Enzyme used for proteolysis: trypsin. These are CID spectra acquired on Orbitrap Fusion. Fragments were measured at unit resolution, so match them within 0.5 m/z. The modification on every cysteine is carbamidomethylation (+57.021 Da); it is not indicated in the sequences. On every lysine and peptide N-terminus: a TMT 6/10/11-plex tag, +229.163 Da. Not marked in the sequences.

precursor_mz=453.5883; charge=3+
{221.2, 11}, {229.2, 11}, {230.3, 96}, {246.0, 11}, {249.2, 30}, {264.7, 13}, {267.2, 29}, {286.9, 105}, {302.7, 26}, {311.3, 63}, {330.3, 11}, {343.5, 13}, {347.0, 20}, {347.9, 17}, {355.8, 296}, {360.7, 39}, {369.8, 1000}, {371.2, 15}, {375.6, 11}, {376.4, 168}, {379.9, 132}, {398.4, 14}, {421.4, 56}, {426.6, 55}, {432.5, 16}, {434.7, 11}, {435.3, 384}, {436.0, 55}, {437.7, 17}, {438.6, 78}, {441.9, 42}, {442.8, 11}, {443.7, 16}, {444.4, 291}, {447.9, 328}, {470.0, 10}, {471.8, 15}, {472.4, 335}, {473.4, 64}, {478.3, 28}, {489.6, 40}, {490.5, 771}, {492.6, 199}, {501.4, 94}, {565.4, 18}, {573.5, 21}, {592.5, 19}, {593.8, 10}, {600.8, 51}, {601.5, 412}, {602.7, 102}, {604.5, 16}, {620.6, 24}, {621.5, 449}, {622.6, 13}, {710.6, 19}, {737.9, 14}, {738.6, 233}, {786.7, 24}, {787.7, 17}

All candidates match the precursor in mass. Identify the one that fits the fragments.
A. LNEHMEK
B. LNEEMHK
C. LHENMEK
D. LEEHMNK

D: LEEHMNK.

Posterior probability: 99%
Ion assignments: 311.3 = y3^2 | 369.8 = b4^2 | 376.4 = y1 | 379.9 = y4^2 | 435.3 = b5^2 | 444.4 = a2 or y5^2 | 447.9 = precursor-H2O^3 | 472.4 = b2 | 490.5 = y2 | 492.6 = b6^2 | 573.5 = a3 | 601.5 = b3 | 602.7 = b3 13C | 621.5 = y3 | 622.6 = y3 13C | 738.6 = b4